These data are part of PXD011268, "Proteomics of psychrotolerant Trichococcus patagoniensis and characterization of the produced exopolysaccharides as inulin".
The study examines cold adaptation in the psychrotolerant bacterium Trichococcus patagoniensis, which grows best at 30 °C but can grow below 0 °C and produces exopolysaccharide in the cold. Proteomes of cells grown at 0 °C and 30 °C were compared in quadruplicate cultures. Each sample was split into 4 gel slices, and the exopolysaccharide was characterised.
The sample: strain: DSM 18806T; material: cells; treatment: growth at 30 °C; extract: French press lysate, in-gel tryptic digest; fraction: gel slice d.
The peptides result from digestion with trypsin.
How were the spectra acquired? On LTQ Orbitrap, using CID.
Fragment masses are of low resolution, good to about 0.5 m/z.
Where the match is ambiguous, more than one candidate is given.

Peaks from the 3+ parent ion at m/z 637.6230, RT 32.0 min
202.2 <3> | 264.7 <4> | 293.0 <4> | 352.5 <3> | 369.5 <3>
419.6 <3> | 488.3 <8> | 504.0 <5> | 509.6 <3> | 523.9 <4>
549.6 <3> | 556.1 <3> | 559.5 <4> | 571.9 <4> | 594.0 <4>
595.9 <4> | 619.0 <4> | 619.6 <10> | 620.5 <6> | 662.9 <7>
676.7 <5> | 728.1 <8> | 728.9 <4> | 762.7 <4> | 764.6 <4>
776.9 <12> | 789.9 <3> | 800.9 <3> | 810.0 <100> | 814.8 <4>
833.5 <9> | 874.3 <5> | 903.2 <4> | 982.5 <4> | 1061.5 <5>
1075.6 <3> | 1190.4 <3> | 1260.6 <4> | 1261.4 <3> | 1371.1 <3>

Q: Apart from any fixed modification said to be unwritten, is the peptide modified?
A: No modification to report.

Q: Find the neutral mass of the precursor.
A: Result 1909.847 Da; calc: (m/z − 1.00728) × 3.

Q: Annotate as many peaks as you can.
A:
* 488.3 = y4
* 559.5 = y5 +A
* 419.6 = y7++ +DY
* 810.0 = y13++
* 874.3 = y14++ +E
* 293.0 = b2 +YE
* 776.9 = b12++
* 833.5 = b13++ +I

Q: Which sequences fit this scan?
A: YEYFRADEDYAEIAR 0.99

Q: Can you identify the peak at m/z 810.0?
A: The ion y13++ accounts for m/z 810.0: the last 13 residues (YFRADEDYAEIAR), charge 2+.

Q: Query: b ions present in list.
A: b2, b12 and b13.